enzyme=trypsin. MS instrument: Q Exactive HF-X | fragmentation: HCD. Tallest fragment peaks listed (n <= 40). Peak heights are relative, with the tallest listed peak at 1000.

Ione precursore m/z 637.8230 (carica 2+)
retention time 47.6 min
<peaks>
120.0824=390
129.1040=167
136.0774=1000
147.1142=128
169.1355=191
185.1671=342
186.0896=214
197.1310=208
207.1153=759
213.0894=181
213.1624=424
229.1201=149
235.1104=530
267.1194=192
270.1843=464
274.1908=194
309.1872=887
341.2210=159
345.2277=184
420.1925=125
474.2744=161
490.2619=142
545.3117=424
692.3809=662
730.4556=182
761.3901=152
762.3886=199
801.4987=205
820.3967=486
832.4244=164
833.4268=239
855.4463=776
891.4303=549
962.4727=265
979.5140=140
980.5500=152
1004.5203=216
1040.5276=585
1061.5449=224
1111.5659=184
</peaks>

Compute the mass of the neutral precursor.
Evaluating 2 × (m/z − 1.00728) gives 1273.631 Da.

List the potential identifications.
YAGQYFAELGR
Certainty: firm, 99%

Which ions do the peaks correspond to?
120.0824 (imm. F) | 136.0774 (imm. Y) | 186.0896 (int. GQ) | 207.1153 (a2) | 235.1104 (b2) | 345.2277 (y3) | 420.1925 (b4) | 474.2744 (y4) | 545.3117 (y5) | 692.3809 (y6) | 855.4463 (y7) | 1040.5276 (y9) | 1111.5659 (y10)
Apparently also in the isolation window: VGIIAGAMVEEGK, charge 2, m/z 637.35; its peaks: 147.1142 (y1) | 270.1843 (b3) | 820.3967 (y8) | 891.4303 (y9) | 1004.5203 (y10)